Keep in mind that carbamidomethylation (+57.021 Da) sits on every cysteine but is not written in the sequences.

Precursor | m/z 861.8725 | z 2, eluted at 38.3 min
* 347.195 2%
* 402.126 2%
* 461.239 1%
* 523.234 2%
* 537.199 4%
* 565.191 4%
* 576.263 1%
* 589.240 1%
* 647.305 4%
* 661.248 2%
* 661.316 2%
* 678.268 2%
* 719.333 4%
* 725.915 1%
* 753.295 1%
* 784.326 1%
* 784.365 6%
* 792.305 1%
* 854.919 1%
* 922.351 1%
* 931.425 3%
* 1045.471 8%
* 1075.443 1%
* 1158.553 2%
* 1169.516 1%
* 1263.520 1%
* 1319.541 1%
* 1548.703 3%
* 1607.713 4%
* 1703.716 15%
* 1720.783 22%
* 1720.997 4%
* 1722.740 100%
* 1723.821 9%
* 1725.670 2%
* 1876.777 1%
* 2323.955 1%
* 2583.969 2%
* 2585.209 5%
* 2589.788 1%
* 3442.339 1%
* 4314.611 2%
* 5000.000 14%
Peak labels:
347.195 → y3
461.239 → y4
576.263 → y5
647.305 → y6
784.365 → y7
931.425 → y8
1045.471 → y9
523.234 → y9++
1158.553 → y10
661.316 → y11++
1607.713 → y14
402.126 → b4
565.191 → b5
678.268 → b6
792.305 → b7
753.295 → b13++
661.248 → b6-NH3
922.351 → b8-NH3
537.199 → a5
1722.740 → prec
Leading candidate: DGNDYINFHADNEAK (confidence 0.99)
PTMs: none
Calculated monoisotopic mass: 1721.7281 Da
Error: +1.3 ppm
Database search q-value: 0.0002
Order taken from the database: G2-D4, A14-K15

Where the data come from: The sample was sourced from Adineta vaga. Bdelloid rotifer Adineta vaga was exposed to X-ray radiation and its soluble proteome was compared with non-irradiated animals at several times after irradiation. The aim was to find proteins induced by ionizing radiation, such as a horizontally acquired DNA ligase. Sample conditions: material: whole animal soluble protein extract. The digestion used trypsin. The measurements were made on timsTOF Pro.